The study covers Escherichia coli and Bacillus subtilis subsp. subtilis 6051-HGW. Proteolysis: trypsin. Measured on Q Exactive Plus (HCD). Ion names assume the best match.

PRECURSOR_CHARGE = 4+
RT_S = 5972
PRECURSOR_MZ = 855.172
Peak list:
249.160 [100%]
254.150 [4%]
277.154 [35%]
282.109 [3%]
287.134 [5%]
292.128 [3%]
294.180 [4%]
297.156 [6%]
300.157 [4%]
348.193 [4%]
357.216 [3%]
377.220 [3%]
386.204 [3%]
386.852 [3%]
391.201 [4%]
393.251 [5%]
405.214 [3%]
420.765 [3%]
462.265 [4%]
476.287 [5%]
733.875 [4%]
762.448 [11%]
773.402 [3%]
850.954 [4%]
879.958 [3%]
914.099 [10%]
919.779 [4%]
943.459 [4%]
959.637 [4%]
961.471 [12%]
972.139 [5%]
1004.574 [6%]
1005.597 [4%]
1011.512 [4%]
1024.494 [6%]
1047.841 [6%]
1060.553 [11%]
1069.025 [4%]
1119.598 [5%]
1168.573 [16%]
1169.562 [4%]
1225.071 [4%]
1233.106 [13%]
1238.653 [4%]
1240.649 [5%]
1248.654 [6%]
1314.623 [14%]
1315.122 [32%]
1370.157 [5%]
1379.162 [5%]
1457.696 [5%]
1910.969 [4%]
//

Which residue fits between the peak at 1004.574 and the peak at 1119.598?
The gap equals 115.024 and corresponds to aspartate (D), which has a residue mass of 115.027.

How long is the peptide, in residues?
Residues: 30.

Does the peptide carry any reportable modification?
None.

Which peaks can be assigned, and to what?
294.180  y2 +FK
393.251  y3 +V
762.448  y7
1004.574  y9 +LE
1119.598  y10 +D
1248.654  y11 +E
879.958  y15^2+
961.471  y16^2+ +Y
1060.553  y18^2+ +VV
1168.573  y20^2+ +SE
1233.106  y21^2+ +E
1314.623  y22^2+ +Y
1457.696  y25^2+ +SAQ
972.139  y25^3+
1047.841  y28^3+ +AGV
277.154  b2 +YL
348.193  b3 +A
405.214  b4 +G
1169.562  b11
1370.157  y23-17^2+
249.160  a2
377.220  a4
287.134  SAQ internal
292.128  QY internal
386.204  VSAQ internal
1315.122  y22^2+ isotope

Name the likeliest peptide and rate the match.
1) YLAGVSAQYESEVVYHNMKEDLEAQGIVFK | 99%

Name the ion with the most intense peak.
For m/z 249.160, the assignment is a2: the first 2 residues (YL), charge 1+, minus CO.